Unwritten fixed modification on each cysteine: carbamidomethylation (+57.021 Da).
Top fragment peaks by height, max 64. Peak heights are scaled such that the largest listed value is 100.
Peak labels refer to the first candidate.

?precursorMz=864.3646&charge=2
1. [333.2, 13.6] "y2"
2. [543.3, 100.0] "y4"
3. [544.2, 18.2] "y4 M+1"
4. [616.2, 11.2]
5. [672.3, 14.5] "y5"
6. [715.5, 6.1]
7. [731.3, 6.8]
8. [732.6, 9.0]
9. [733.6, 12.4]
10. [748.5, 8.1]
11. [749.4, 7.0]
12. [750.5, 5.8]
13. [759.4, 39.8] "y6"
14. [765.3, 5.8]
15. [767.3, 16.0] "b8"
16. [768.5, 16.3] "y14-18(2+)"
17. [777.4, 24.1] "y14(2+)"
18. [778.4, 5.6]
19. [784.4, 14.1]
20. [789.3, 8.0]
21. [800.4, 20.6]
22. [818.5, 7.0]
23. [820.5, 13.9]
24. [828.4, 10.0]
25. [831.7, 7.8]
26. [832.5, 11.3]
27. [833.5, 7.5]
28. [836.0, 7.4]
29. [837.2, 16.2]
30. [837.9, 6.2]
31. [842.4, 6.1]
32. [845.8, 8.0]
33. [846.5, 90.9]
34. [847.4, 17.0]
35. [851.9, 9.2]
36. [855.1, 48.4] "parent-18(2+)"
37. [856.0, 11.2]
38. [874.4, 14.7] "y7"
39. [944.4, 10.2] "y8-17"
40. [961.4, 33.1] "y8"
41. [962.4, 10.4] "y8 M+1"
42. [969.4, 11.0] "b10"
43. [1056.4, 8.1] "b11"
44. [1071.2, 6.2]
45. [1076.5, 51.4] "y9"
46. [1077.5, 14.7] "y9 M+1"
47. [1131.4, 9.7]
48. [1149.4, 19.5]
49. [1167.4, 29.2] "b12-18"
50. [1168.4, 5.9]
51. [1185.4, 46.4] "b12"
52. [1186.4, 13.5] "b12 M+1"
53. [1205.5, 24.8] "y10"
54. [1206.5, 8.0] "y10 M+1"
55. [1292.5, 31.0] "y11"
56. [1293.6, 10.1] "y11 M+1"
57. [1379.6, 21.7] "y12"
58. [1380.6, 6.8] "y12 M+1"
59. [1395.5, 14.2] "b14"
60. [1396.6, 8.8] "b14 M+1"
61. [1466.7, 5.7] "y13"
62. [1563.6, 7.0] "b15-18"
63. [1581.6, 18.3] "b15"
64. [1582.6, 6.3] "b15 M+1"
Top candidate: SSSSSSEDSDSEPLWK (0.99)
Mods: none
Elemental formula: C70H106N18O33
Share of listed intensity explained: 64%
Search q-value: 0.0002
Observed mass: 1726.715 Da
Termini: one end was not made by the enzyme
Order not shown by the fragments: P13-L14

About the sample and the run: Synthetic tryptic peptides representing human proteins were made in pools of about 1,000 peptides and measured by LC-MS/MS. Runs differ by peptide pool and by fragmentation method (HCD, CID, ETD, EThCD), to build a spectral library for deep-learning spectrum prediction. Sample details: run type: standard; material: synthetic tryptic peptide pool. Instrument: Orbitrap Fusion ETD, CID. MS2 resolution: low (0.5 m/z tolerance). The sample consists of synthetic peptides.